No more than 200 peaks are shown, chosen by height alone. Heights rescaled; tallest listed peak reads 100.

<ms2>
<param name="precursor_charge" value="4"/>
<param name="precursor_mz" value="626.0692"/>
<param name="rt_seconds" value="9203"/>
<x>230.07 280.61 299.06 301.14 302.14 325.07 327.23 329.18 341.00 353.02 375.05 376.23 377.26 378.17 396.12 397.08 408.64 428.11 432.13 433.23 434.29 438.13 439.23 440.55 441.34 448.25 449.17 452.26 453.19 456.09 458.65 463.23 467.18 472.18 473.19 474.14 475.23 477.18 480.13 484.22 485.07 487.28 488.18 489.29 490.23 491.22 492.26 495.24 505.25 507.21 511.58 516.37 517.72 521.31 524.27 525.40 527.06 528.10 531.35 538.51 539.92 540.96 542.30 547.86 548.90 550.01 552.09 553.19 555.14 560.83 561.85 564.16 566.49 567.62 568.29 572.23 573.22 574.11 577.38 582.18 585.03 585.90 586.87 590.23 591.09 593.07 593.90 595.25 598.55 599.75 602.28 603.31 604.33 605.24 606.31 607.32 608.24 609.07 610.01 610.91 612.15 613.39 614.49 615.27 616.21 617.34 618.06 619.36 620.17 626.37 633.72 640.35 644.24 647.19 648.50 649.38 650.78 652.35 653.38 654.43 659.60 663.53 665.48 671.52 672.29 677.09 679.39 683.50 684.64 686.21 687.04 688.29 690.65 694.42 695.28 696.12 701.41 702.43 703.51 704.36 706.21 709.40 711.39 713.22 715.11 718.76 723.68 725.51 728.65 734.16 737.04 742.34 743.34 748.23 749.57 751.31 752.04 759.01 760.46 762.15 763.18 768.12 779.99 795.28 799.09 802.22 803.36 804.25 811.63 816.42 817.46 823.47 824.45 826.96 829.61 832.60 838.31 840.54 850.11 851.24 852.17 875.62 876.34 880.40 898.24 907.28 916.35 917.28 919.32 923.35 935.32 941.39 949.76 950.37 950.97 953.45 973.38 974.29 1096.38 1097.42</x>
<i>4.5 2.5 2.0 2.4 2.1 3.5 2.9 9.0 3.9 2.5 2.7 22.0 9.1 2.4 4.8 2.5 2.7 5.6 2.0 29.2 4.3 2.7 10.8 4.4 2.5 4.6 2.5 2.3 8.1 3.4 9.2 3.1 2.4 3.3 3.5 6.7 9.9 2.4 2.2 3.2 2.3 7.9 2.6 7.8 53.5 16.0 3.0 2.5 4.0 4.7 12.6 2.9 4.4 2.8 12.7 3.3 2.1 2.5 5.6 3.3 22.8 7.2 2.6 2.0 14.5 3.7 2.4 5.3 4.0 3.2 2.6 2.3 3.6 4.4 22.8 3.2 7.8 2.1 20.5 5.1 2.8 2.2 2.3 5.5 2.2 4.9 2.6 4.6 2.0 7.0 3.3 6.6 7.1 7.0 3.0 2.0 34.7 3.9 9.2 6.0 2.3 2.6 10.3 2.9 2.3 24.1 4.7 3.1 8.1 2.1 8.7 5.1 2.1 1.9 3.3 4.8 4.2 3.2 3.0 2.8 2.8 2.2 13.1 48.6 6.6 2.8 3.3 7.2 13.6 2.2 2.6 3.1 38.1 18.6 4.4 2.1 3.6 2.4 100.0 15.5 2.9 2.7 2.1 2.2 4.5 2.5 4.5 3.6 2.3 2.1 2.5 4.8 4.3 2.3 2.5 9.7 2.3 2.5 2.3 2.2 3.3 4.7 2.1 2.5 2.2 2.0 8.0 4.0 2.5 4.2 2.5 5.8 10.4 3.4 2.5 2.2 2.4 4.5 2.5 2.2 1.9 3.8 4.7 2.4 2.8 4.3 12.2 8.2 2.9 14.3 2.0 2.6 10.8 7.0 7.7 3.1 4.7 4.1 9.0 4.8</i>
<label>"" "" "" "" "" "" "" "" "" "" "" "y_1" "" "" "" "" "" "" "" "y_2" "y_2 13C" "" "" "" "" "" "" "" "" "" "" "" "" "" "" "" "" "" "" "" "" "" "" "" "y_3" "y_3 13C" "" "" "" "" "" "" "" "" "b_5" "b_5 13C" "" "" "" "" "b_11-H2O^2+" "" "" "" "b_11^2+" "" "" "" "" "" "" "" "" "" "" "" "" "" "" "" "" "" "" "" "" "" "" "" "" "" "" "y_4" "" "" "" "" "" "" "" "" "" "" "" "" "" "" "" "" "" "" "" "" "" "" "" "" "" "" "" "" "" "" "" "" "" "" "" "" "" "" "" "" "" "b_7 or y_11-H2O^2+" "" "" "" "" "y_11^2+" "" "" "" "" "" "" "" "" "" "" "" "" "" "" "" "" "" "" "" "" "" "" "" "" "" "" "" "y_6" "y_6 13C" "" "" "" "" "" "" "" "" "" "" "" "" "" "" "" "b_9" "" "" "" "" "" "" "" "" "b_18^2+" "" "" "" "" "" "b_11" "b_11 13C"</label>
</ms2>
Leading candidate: AQPVQVAEGSEPDGFWEALGGK[TMT6plex]
Estimated probability: 0.99
Modified residues: a TMT 6/10/11-plex tag on K22
Formula: C109[13C]4H170N27[15N]O36
Theoretical neutral mass: 2500.2437 Da
Mass error: +1.6 ppm
Share of listed intensity explained: 27%
Protein: Gelsolin (GSN, P06396)
Protein positions: 627-648
Species: Homo sapiens
Observed mass: 2500.248 Da
Residues whose order the peaks leave open: A1-Q5, V6-G9, S10-E11, P12-W16, E17-A18

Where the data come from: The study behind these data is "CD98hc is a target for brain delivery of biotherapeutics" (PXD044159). Material from Homo sapiens was analysed. Enzyme used for proteolysis: trypsin. Data were collected with CID fragmentation on Orbitrap Fusion. Low-resolution MS/MS; allow 0.5 m/z on fragment masses.